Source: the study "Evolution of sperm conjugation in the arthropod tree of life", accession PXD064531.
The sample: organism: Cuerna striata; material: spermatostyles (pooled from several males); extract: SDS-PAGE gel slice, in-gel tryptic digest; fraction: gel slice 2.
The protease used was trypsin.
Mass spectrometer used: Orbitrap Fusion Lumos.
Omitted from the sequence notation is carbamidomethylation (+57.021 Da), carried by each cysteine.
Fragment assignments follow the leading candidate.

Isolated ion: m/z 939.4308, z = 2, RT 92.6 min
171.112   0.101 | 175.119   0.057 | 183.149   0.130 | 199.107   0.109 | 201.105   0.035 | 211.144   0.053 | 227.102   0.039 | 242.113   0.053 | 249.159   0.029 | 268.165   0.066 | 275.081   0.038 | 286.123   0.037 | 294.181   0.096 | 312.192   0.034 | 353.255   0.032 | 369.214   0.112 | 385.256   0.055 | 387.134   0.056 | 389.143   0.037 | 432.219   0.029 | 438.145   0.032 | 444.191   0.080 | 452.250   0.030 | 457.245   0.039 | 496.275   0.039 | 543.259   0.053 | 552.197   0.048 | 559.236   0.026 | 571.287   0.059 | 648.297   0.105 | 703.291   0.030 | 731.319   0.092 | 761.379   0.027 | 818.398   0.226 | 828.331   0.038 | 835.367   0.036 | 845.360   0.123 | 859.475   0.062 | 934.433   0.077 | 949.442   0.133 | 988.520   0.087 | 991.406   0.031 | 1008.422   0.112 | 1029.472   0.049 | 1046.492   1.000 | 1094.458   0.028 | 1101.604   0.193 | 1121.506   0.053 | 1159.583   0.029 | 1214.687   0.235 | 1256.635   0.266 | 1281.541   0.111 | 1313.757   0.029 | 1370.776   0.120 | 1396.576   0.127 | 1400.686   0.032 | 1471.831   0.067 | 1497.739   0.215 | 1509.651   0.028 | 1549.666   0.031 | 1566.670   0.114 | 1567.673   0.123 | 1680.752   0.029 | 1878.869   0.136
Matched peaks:
294.181 y2 +FK
457.245 y3 +Y
571.287 y4 +N
731.319 y5 +C
845.360 y6 +N
1008.422 y7 +Y
1121.506 y8 +L
1281.541 y9 +C
1396.576 y10 +D
1509.651 y11 +I
1566.670 y12 +G
199.107 b2 +TP
312.192 b3 +I
369.214 b4 +G
828.331 y6-NH3
991.406 y7-NH3
171.112 a2
268.165 internal PIG
438.145 internal YNC
496.275 internal PIGID
1567.673 y12 iso1
Putative peptide: TPIGIDCLYNCNYFK
Probability correct: 0.99
Chemical formula: C84H124N20O25S2 | Precursor error: -0.9 ppm | Share of listed intensity explained: 28% | Bonds covered: 12 of 14 | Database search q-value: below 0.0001 | Precursor neutral mass: 1876.847 Da | Order not fixed by the main ion series: T1-P2, F14-K15